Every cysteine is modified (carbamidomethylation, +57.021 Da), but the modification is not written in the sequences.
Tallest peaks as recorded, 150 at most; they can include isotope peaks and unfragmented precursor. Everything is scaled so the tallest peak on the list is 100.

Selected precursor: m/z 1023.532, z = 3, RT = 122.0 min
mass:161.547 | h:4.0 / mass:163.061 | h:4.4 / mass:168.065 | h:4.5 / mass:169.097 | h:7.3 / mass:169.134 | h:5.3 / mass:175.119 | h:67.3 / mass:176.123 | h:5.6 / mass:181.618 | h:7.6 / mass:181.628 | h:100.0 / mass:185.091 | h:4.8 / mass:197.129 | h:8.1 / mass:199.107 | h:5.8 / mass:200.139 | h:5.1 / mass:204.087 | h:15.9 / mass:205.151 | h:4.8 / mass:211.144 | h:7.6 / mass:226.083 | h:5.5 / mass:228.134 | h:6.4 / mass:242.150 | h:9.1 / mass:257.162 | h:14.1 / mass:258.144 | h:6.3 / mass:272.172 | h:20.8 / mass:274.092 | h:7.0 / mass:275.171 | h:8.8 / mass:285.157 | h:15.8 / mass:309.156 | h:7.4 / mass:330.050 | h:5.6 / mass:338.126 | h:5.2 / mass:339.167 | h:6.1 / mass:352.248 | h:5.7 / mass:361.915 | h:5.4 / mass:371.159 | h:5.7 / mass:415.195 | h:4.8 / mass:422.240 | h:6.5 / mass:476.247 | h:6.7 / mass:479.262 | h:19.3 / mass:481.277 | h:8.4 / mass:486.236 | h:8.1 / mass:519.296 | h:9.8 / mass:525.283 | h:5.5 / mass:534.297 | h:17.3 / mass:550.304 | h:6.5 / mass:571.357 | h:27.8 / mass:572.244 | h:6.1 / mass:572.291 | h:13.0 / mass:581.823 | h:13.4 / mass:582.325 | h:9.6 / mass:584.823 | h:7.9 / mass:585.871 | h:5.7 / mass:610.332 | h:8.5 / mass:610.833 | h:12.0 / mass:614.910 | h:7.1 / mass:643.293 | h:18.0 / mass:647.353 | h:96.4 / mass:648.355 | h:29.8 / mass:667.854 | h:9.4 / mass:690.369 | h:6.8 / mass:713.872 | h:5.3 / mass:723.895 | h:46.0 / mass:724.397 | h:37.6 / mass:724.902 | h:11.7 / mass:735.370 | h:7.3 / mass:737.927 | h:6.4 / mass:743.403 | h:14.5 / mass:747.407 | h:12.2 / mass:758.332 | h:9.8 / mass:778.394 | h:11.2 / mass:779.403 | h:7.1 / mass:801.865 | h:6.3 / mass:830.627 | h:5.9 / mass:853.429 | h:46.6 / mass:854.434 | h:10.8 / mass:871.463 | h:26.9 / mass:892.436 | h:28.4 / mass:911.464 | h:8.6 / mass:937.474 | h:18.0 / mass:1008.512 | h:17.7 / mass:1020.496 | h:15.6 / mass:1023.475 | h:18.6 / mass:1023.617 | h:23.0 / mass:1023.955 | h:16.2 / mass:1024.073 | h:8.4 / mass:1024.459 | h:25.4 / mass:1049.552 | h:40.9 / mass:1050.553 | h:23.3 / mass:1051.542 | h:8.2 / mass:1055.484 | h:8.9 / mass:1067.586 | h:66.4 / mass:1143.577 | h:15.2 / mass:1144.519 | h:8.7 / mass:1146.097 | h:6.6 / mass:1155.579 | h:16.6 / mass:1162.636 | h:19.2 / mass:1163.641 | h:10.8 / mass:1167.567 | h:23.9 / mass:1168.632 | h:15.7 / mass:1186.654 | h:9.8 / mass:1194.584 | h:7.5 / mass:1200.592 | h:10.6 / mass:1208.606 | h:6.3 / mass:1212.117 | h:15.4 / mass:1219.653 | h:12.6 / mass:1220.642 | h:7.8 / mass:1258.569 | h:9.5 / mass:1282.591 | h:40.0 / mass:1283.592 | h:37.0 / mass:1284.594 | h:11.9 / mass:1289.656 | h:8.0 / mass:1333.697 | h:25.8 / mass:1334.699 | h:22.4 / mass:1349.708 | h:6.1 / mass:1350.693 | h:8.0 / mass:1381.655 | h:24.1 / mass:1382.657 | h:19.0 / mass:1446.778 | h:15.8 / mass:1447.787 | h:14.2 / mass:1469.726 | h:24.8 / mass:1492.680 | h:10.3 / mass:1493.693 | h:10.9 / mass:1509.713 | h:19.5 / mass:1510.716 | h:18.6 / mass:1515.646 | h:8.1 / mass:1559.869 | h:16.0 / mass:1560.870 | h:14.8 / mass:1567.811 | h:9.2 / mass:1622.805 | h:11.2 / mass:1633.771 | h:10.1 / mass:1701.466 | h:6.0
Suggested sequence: YPPGPMPLPVLGNLLQVDFQNMPAGFQK
Est. probability: 95%
Molecular formula: C143H218N34O37S2; Matched intensity: 42%; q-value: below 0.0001
Fragment matches:
y(6) 647.353
b(8) 853.429
b(10) 1049.552
y(11) 1282.591
y(11) 13C 1283.592
y(6) 13C 648.355
y(8) 892.436
b(13) 1333.697
y(12) 1381.655
y(10) 1167.567
b(10) 13C 1050.553
b(13) 13C 1334.699
y(13) 1509.713
y(4) 479.262
b(11) 1162.636
y(12) 13C 1382.657
y(13) 13C 1510.716
b(6) 643.293
b(15) 1559.869
b(14) 1446.778
LGN internal 285.157
y(9) 1020.496
b(15) 13C 1560.870
b(14) 13C 1447.787
y(2)-H2O 257.162
b(12) 1219.653
y(11) 13C2 1284.594
y(7) 778.394
y(14) 1622.805
y(13)-NH3 13C 1493.693
b(8) 13C 854.434
b(11) 13C 1163.641
y(13)-NH3 1492.680
y(2) 275.171
PVLGN internal 481.277
y(19)-NH3^2 1051.542
y(7) 13C 779.403
y(3) 422.240
y(5) 550.304
y(2)-NH3 258.144
b(4) 415.195

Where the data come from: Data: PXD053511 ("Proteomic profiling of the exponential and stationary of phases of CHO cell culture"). The specimen is from Cricetulus griseus. Experimental condition: strain: CHO-K1GS (non-antibody producing); material: cell pellet; medium: CD FortiCHO with 4 mM L-glutamine; treatment: cycloheximide before harvest; dose: 100 µg/ml for 5 min; time: 96 h (exponential phase). Proteins were cut into peptides with trypsin. The instrument in this experiment was Orbitrap Eclipse; ions were fragmented by HCD.